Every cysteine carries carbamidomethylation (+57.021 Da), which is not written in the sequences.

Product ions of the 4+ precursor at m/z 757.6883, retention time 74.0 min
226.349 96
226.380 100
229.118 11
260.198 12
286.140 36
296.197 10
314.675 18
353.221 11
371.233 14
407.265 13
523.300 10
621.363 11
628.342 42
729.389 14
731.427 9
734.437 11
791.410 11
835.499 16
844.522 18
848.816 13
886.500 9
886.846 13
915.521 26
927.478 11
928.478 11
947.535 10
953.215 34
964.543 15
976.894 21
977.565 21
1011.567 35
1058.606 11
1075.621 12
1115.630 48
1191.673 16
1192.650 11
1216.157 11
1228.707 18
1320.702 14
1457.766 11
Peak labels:
1011.567 y17++
953.215 y25+++
915.521 y24+++
976.894 y26+++
1191.673 y10
835.499 y7
964.543 y8
729.389 y12++
1320.702 y11
371.233 b4
848.816 y22+++
407.265 y3
1075.621 y18++
260.198 y2
734.437 y6
1457.766 y12
1216.157 y21++
621.363 y5
353.221 b4-H2O
886.500 y23+++
Putative IDs:
1) VALSLLGSHKPLILQHENLETIVDFIK, 99%
PTMs: none
Molecular formula: C140H231N35O39
Calculated mass: 3026.7168 Da
Protein match: TBC1 domain family member 1 (TBC1D1, Q86TI0)
Location: 1001-1027
Taxon: Homo sapiens

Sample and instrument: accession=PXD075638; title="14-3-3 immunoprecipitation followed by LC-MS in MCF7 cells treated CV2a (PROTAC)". Species: Homo sapiens. Sample details: strain: MCF7; material: cells; extract: pan-14-3-3 immunoprecipitation. Digestion enzyme: trypsin. Instrument used: Orbitrap Exploris 480. Fragmentation used: HCD.